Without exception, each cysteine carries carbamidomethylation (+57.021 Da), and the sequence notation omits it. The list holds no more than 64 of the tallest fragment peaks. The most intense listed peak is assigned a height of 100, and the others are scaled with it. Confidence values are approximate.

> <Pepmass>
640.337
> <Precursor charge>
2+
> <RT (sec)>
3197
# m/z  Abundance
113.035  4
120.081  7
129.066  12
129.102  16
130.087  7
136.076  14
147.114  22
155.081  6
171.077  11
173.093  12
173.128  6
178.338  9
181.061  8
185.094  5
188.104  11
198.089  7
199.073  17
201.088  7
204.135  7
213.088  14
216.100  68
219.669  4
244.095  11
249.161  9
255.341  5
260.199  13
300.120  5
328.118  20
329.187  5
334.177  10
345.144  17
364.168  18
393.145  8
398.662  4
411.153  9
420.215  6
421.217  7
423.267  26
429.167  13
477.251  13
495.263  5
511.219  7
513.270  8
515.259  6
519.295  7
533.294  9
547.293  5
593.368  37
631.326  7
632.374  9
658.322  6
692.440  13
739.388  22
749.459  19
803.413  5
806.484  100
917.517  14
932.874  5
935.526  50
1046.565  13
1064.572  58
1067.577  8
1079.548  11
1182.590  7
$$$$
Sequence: TNEEGGVGLYLK, confident
Modified residues: none | Elemental formula: C56H90N14O20 | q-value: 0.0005 | Neutral mass: 1278.659 Da
Fragment matches:
147.114	y1
260.199	y2
423.267	y3
593.368	y5
692.440	y6
749.459	y7
806.484	y8
935.526	y9
1064.572	y10
216.100	b2
345.144	b3
129.102	y1-H2O
130.087	y1-NH3
917.517	y9-H2O
1046.565	y10-H2O
198.089	b2-H2O
199.073	b2-NH3
328.118	b3-NH3
188.104	a2
631.326	p-H2O++
244.095	int NE
334.177	int GLY
136.076	immonium Y

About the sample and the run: Proteins were cut into peptides with trypsin. Instrument used: Orbitrap Fusion Lumos. Fragmentation used: HCD.